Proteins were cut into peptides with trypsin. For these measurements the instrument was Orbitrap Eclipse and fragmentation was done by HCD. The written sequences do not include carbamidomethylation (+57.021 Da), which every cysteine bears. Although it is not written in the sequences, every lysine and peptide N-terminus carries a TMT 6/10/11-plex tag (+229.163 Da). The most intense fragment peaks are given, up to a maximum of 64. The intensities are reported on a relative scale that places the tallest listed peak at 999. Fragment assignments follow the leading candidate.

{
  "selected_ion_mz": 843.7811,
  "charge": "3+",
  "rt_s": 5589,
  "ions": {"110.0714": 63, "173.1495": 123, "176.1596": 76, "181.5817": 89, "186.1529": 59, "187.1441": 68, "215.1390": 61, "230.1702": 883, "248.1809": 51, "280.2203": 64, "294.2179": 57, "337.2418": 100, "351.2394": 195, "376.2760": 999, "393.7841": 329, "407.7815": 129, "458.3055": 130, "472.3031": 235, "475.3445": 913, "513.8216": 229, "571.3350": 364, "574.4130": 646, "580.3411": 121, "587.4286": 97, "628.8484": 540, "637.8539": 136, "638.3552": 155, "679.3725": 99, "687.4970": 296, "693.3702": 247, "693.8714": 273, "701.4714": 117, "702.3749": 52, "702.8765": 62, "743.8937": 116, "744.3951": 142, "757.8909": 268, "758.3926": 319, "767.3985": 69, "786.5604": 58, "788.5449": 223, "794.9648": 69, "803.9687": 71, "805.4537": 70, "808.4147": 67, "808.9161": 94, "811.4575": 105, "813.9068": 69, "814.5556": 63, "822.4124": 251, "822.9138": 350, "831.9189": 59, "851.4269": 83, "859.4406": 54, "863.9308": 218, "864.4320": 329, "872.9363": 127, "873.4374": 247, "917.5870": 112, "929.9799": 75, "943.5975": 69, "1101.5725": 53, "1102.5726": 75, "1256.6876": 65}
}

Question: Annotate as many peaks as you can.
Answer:
m/z 376.2760: y(1)
m/z 475.3445: y(2)
m/z 574.4130: y(3)
m/z 687.4970: y(4)
m/z 788.5449: y(5)
m/z 917.5870: y(6)
m/z 587.4286: b(1)
m/z 294.2179: b(1)^2+
m/z 701.4714: b(2)
m/z 351.2394: b(2)^2+
m/z 814.5556: b(3)
m/z 407.7815: b(3)^2+
m/z 943.5975: b(4)
m/z 472.3031: b(4)^2+
m/z 513.8216: b(5)-98^2+
m/z 571.3350: b(6)-98^2+
m/z 1256.6876: b(7)-98
m/z 628.8484: b(7)-98^2+
m/z 693.3702: b(8)-98^2+
m/z 757.8909: b(9)-98^2+
m/z 822.4124: b(10)-98^2+
m/z 872.9363: b(11)-98^2+
m/z 786.5604: a(3)
m/z 187.1441: int(TL-28)
m/z 215.1390: int(TL)
m/z 230.1702: whole tag
m/z 693.8714: b(8)-98^2+ isotope
m/z 758.3926: b(9)-98^2+ isotope
m/z 822.9138: b(10)-98^2+ isotope
m/z 873.4374: b(11)-98^2+ isotope

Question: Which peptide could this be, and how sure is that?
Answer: KNIET(+79.97)DDEEETLVVK
Chance of being right: 99%